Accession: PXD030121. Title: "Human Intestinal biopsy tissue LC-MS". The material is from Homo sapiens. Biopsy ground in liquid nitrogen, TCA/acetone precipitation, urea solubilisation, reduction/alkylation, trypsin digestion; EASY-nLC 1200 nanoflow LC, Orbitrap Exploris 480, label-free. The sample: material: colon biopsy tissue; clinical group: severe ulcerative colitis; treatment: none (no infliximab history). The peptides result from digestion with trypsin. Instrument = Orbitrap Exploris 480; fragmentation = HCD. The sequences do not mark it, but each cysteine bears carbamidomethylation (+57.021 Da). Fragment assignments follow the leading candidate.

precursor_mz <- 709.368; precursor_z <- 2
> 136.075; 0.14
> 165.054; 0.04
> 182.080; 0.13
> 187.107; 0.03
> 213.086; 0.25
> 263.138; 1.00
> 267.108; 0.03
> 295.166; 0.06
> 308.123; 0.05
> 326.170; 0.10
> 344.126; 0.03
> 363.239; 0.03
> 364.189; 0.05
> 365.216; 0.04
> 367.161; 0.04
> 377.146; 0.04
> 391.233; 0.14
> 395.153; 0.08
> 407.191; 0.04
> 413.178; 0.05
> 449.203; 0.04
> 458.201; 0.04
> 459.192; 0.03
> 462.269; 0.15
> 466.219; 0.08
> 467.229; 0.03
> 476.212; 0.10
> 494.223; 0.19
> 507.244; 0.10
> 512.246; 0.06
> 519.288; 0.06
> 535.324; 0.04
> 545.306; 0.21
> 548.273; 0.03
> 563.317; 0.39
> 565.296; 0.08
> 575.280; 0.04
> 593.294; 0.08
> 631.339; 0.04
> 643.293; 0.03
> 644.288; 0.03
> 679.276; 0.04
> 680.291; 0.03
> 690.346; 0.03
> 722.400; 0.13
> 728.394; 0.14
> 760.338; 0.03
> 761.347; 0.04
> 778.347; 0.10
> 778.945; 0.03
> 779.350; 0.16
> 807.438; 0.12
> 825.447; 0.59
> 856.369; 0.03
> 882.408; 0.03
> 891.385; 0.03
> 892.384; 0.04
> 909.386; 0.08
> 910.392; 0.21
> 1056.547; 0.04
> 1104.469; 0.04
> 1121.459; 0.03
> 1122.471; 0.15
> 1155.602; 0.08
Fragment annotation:
mz,ion
263.138,y2
364.189,y3
631.339,y6
728.394,y7
825.447,y8
187.107,b2
494.223,b5
593.294,b6
690.346,b7
1155.602,b12
807.438,y8-H2O
476.212,b5-H2O
575.280,b6-H2O
565.296,a6
308.123,internal-SGY
365.216,internal-PPVA
391.233,internal-VPPP
395.153,internal-SSGY
407.191,internal-SGYV
462.269,internal-PPPVA
563.317,internal-PPPVAT
136.075,immonium Y
Assignment: VSSGYVPPPVATPF
Chance of being right: 99%
Other contenders: -
Elemental formula: C68H100N14O19; Monoisotopic mass: 1416.7289 Da; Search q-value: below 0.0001; Protein's organism: Homo sapiens; Neutral mass: 1416.721 Da; Specificity: one end was not made by the enzyme